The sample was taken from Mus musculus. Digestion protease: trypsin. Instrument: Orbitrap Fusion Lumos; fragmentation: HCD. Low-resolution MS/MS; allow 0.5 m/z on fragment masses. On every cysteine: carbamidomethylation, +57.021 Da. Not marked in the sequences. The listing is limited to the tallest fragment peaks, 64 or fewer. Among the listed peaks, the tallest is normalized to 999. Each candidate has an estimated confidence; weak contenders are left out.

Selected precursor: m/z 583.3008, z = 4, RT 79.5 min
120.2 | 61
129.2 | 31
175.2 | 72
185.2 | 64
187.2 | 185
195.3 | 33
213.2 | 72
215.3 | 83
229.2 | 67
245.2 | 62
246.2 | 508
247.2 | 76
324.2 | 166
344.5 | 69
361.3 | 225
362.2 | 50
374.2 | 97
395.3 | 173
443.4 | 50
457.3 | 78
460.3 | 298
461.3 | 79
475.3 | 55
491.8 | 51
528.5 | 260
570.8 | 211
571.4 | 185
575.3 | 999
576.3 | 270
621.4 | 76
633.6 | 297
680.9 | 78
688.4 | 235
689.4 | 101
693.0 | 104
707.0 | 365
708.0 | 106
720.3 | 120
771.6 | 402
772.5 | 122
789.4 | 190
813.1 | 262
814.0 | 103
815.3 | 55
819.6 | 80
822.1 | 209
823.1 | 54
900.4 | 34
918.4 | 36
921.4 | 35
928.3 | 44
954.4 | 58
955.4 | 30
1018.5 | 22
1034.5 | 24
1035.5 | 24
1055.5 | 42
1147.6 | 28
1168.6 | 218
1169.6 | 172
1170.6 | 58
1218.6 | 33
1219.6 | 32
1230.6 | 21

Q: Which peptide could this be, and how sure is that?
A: DAHALIYRDLPFETLDVDAR
Probability: 99%

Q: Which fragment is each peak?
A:
mz,ion
575.3,y5
246.2,y2
771.6,b13++
707.0,b12++
460.3,y4
633.6,b11++
576.3,y5 isotope
813.1,b14-H2O++
528.5,b9++
688.4,y6
361.3,y3
1168.6,b10
570.8,y14+++
822.1,b14++
789.4,y7
187.2,b2
395.3,b4
1169.6,b10 isotope
324.2,b3
689.4,y6 isotope
461.3,y4 isotope
621.4,b6
175.2,y1
229.2,y2-NH3
120.2,Imm-F
362.2,y3 isotope
1055.5,b9
918.4,y8